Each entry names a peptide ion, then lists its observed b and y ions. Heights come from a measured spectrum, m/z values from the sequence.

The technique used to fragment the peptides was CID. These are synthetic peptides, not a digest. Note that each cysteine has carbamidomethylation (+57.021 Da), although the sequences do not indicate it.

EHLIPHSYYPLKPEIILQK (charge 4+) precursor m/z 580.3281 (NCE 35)
194.6314/1 [y3++]  243.1344/1 [b6+++]  247.1421/1 [b4++]  251.1734/3 [y4++]  267.1088/6 [b2]  272.1451/1 [b7+++]  275.1714/1 [y2]  295.6685/1 [b5++]  323.5428/1 [y8+++]  326.4995/1 [b8+++]
361.2375/2 [y9+++]  364.1979/8 [b6++]  372.2367/1 [y6++]  380.1928/4 [b3]  380.8539/1 [b9+++]  388.2554/3 [y3]  393.5884/4 [y10+++]  407.7140/2 [b7++]  413.2049/1 [b10+++]  420.7631/86 [y7++]
447.9429/8 [y11+++]  484.8106/6 [y8++]  489.2456/4 [b8++]  493.2769/5 [b4]  493.5979/5 [b12+++]  501.3395/4 [y4]  502.2973/3 [y12+++]  525.9488/3 [b13+++]  541.3526/1 [y9++]  568.9630/7 [b14+++]
570.7773/5 [b9++]  589.8790/10 [y10++]  590.3297/22 [b5]  614.4236/9 [y5]  619.3036/4 [b10++]  644.3524/3 [b16+++]  647.0399/100 [y16+++]  671.4106/23 [y11++]  675.8457/8 [b11++]  682.0471/6 [b17+++]
684.7346/59 [y17+++]  724.7333/6 [b18+++]  727.3886/5 [b6]  739.8932/13 [b12++]  743.4662/7 [y6]  752.9423/22 [y12++]  788.4196/4 [b13++]  796.4583/79 [y13++]  814.4206/2 [b7]  840.5189/36 [y7]
852.9409/1 [b14++]  864.9878/5 [y14++]  909.4828/1 [b15++]  913.5142/11 [y15++]  966.0249/1 [b16++]  968.6139/3 [y8]  970.0562/2 [y16++]  977.4839/1 [b8]  1022.5670/2 [b17++]  1026.5983/1 [y17++]
1081.6980/1 [y9]  1086.5962/1 [b18++]  1140.5472/2 [b9]  1178.7507/1 [y10]  1237.6000/1 [b10]  1341.8141/1 [y11]  1350.6841/2 [b11]

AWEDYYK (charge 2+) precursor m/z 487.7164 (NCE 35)
147.1128/1 [y1]  258.1237/40 [b2]  294.6368/1 [y4++]  310.1761/2 [y2]  359.1581/1 [y5++]  387.1663/3 [b3]  452.1978/12 [y6++]  473.2395/3 [y3]  502.1932/1 [b4]  588.2664/13 [y4]
665.2566/1 [b5]  717.3090/100 [y5]  828.3199/2 [b6]  903.3883/2 [y6]

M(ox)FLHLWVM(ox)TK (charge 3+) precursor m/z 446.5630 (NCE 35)
147.1128/7 [y1]  198.1016/1 [y3++]  247.6358/11 [y4++]  248.1605/11 [y2]  273.1307/5 [b4++]  295.1111/16 [b2]  329.6727/10 [b5++]  340.6754/11 [y5++]  395.1959/36 [y3]  397.2175/80 [y6++]
422.7124/27 [b6++]  465.7469/33 [y7++]  472.2466/5 [b7++]  494.2643/79 [y4]  522.2889/100 [y8++]  545.2541/41 [b4]  595.8232/88 [y9++]  596.2881/88 [b9++]  658.3381/7 [b5]  680.3436/36 [y5]
793.4277/10 [y6]  844.4174/2 [b6]  930.4866/1 [y7]  943.4858/1 [b7]

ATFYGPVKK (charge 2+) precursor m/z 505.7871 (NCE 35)
147.1128/2 [y1]  173.0921/5 [b2]  236.1681/1 [y4++]  264.6788/1 [y5++]  275.2078/7 [y2]  320.1605/5 [b3]  346.2105/1 [y6++]  374.2762/1 [y3]  419.7447/100 [y7++]  432.7343/2 [b8++]
470.2686/34 [y8++]  471.3289/11 [y4]  483.2238/7 [b4]  528.3504/53 [y5]  540.2453/1 [b5]  637.2980/1 [b6]  691.4138/48 [y6]  736.3665/5 [b7]  838.4822/36 [y7]  864.4614/6 [b8]
939.5298/1 [y8]

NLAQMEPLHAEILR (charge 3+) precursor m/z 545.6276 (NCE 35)
175.1190/1 [y1]  201.1472/1 [y3++]  228.1343/12 [b2]  288.2030/1 [y2]  299.1714/6 [b3]  301.1870/1 [y5++]  369.7165/1 [y6++]  401.2871/1 [y3]  426.2585/1 [y7++]  427.2299/2 [b4]
474.7849/7 [y8++]  517.7581/8 [b9++]  530.3297/9 [y4]  539.3062/15 [y9++]  558.2704/1 [b5]  601.3668/2 [y5]  604.8264/12 [y10++]  668.8557/33 [y11++]  687.3130/4 [b6]  704.3743/100 [y12++]
738.4257/1 [y6]  760.9163/2 [y13++]  784.3658/1 [b7]  897.4499/1 [b8]  948.5625/1 [y8]  1034.5088/1 [b9]  1208.6456/1 [y10]

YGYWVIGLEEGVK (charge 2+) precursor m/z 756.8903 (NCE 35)
221.0921/1 [b2]  246.1812/1 [y2]  303.2027/3 [y3]  366.2003/1 [y7++]  384.1554/11 [b3]  432.2453/5 [y4]  472.2766/1 [y9++]  561.2878/17 [y5]  565.3162/1 [y10++]  570.2347/17 [b4]
646.8479/9 [y11++]  669.3031/46 [b5]  674.3719/12 [y6]  675.3586/2 [y12++]  731.3934/100 [y7]  782.3872/38 [b6]  839.4086/6 [b7]  844.4775/88 [y8]  943.5459/46 [y9]  952.4927/10 [b8]
1081.5353/6 [b9]  1129.6252/30 [y10]  1210.5779/4 [b10]  1267.5994/2 [b11]  1292.6885/2 [y11]  1349.7100/2 [y12]  1366.6677/10 [b12]

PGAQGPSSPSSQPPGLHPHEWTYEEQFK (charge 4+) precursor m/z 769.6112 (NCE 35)
226.1186/1 [b3]  276.1448/1 [y4++]  294.1812/1 [y2]  340.6661/1 [y5++]  354.1772/9 [b4]  411.1987/4 [b5]  422.1978/1 [y6++]  422.2398/1 [y3]  498.5614/1 [y11+++]  508.2514/2 [b6]
544.2477/1 [y12+++]  551.2824/1 [y4]  565.7613/1 [y8++]  581.9424/1 [y13+++]  595.2834/6 [b7]  606.2957/1 [b19+++]  630.2826/1 [y9++]  633.3004/1 [y15+++]  649.3099/1 [b20+++]  665.6514/100 [y16+++]
680.3250/2 [y5]  682.3155/23 [b8]  708.3376/1 [y17+++]  711.3363/3 [b21+++]  779.3682/1 [b9]  791.8840/2 [b17++]  798.7098/19 [y20+++]  799.3734/10 [b23+++]  842.3875/1 [b24+++]  843.3883/2 [y6]
856.7312/1 [y22+++]  866.4003/13 [b10]  889.0821/3 [y23+++]  908.9399/6 [b19++]  944.4360/1 [y7]  950.7755/15 [y25+++]  953.4323/4 [b11]  977.1107/1 [b27+++]  993.4617/1 [y27+++]  1066.5009/1 [b21++]
1081.4908/24 [b12]  1105.5187/4 [y18++]  1117.0247/1 [b22++]  1130.5153/2 [y8]  1259.5579/1 [y9]  1263.0776/1 [b24++]  1284.5931/1 [y22++]  1361.6302/1 [y24++]  1396.6168/1 [y10]  1493.6696/1 [y11]

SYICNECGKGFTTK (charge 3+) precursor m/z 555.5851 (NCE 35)
175.1077/1 [y3++]  248.1605/1 [y2]  251.1026/12 [b2]  277.1526/1 [y5++]  341.2001/1 [y6++]  349.2082/1 [y3]  364.1867/3 [b3]  369.7109/1 [y7++]  449.7262/2 [y8++]  496.2766/1 [y4]
514.2475/1 [y9++]  524.2173/1 [b4]  553.2980/1 [y5]  571.2690/7 [y10++]  638.2603/1 [b5]  651.2843/49 [y11++]  658.7736/1 [b11++]  681.3930/1 [y6]  707.8263/100 [y12++]  709.2974/34 [b12++]
738.4145/1 [y7]  759.8212/1 [b13++]  767.3029/1 [b6]  789.3580/1 [y13++]  898.4451/1 [y8]  927.3335/1 [b7]  984.3550/1 [b8]  1027.4877/1 [y9]  1112.4500/1 [b9]  1141.5306/1 [y10]

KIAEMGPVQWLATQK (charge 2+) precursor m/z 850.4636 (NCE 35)
242.1863/1 [b2]  275.1714/3 [y2]  313.2234/3 [b3]  364.1940/1 [b7++]  376.2191/12 [y3]  437.7427/1 [y7++]  442.2660/6 [b4]  447.2562/16 [y4]  487.2769/1 [y8++]  535.8033/3 [y9++]
560.3402/22 [y5]  564.3140/2 [y10++]  573.3065/18 [b5]  627.3392/3 [b11++]  629.8343/23 [y11++]  630.3279/23 [b6]  662.8577/2 [b12++]  694.3556/2 [y12++]  713.3816/4 [b13++]  727.3807/3 [b7]
729.8741/10 [y13++]  746.4196/22 [y6]  786.4161/12 [y14++]  826.4492/16 [b8]  874.4781/14 [y7]  954.5077/18 [b9]  973.5466/3 [y8]  1070.5994/56 [y9]  1127.6207/100 [y10]  1140.5870/15 [b10]
1253.6711/30 [b11]  1258.6613/52 [y11]  1324.7083/25 [b12]  1387.7039/18 [y12]  1425.7559/13 [b13]  1458.7410/39 [y13]  1553.8145/9 [b14]  1571.8251/10 [y14]

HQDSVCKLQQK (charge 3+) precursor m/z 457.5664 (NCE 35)
138.0893/1 [y2++]  147.1128/3 [y1]  191.0795/2 [b3++]  202.1186/1 [y3++]  234.5955/5 [b4++]  266.1248/8 [b2]  275.1714/3 [y2]  284.1297/2 [b5++]  322.7081/9 [y5++]  364.1451/9 [b6++]
381.1517/16 [b3]  402.7234/20 [y6++]  403.2299/20 [y3]  428.1925/13 [b7++]  452.2577/100 [y7++]  468.1837/12 [b4]  484.7346/9 [b8++]  495.7737/38 [y8++]  516.3140/26 [y4]  548.7639/31 [b9++]
553.2872/26 [y9++]  567.2521/23 [b5]  612.7932/19 [b10++]  617.3165/43 [y10++]  644.4090/14 [y5]  727.2828/13 [b6]  804.4396/8 [y6]  855.3777/5 [b7]  903.5081/1 [y7]  968.4619/1 [b8]
1096.5204/1 [b9]

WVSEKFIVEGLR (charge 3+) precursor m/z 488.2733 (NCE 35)
173.1159/1 [y3++]  175.1190/1 [y1]  237.6372/1 [y4++]  286.1550/9 [b2]  287.1714/6 [y5++]  288.2030/1 [y2]  315.6659/1 [b5++]  343.7134/1 [y6++]  345.2245/9 [y3]  373.1870/1 [b3]
389.2001/1 [b6++]  417.2476/1 [y7++]  445.7422/4 [b7++]  474.2671/14 [y4]  481.2951/3 [y8++]  495.2764/1 [b8++]  502.2296/1 [b4]  545.8164/3 [y9++]  559.7977/3 [b9++]  573.3355/12 [y5]
588.3084/1 [b10++]  589.3324/100 [y10++]  630.3246/1 [b5]  638.8666/11 [y11++]  686.4196/1 [y6]  777.3930/2 [b6]  833.4880/1 [y7]  890.4771/2 [b7]  961.5829/1 [y8]  989.5455/1 [b8]
1118.5880/1 [b9]

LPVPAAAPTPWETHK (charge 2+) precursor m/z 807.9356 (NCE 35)
284.1717/1 [y2]  310.2125/6 [b3]  385.2194/2 [y3]  407.2653/1 [b4]  478.3024/3 [b5]  498.2509/1 [y8++]  514.2620/1 [y4]  533.7695/1 [y9++]  549.3395/5 [b6]  569.2880/4 [y10++]
604.8066/1 [y11++]  620.3766/15 [b7]  653.3329/100 [y12++]  700.3413/2 [y5]  702.8671/16 [y13++]  717.4294/1 [b8]  734.8828/4 [b14++]  751.3936/4 [y14++]  797.3940/9 [y6]  818.4771/3 [b9]
898.4418/2 [y7]  915.5298/1 [b10]  995.4945/70 [y8]  1066.5316/24 [y9]  1101.6091/2 [b11]  1137.5687/10 [y10]  1208.6058/4 [y11]  1230.6517/4 [b12]  1305.6586/45 [y12]  1331.6995/3 [b13]
1404.7271/5 [y13]  1468.7583/1 [b14]  1501.7798/1 [y14]

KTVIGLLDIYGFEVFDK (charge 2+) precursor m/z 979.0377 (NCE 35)
329.2183/3 [b3]  409.2082/19 [y3]  420.7631/1 [b8++]  442.3024/10 [b4]  477.3051/1 [b9++]  499.3239/5 [b5]  502.7398/1 [y8++]  508.2766/16 [y4]  558.8368/1 [b10++]  559.2819/1 [y9++]
587.3475/1 [b11++]  612.4079/24 [b6]  637.3192/12 [y5]  660.8817/1 [b12++]  673.3373/1 [y11++]  725.4030/39 [b13++]  725.4920/39 [b7]  758.3901/1 [y13++]  774.9373/1 [b14++]  784.3876/13 [y6]
814.9321/2 [y14++]  840.5189/47 [b8]  841.4091/78 [y7]  848.4714/2 [b15++]  905.9849/3 [b16++]  953.6030/42 [b9]  1004.4724/74 [y8]  1116.6664/36 [b10]  1117.5564/82 [y9]  1173.6877/10 [b11]
1232.5834/100 [y10]  1320.7562/15 [b12]  1345.6675/79 [y11]  1449.7988/21 [b13]  1458.7515/24 [y12]  1515.7729/86 [y13]  1548.8672/25 [b14]  1628.8571/35 [y14]  1695.9357/11 [b15]  1727.9254/13 [y15]
1810.9625/15 [b16]  1828.9731/12 [y16]

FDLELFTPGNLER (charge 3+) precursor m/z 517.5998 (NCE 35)
152.5844/1 [y2++]  175.1190/5 [y1]  209.1264/1 [y3++]  263.1026/100 [b2]  266.1479/2 [y4++]  294.6586/1 [y5++]  304.1616/5 [y2]  343.1850/9 [y6++]  376.1867/14 [b3]  393.7089/4 [y7++]
417.2456/6 [y3]  467.2431/2 [y8++]  523.7851/1 [y9++]  531.2885/5 [y4]  588.3064/37 [y10++]  588.3100/37 [y5]  618.3134/9 [b5]  644.8484/5 [y11++]  685.3628/10 [y6]  702.3619/1 [y12++]
765.3818/3 [b6]  786.4105/1 [y7]  866.4294/2 [b7]  933.4789/1 [y8]  963.4822/1 [b8]  1046.5629/1 [y9]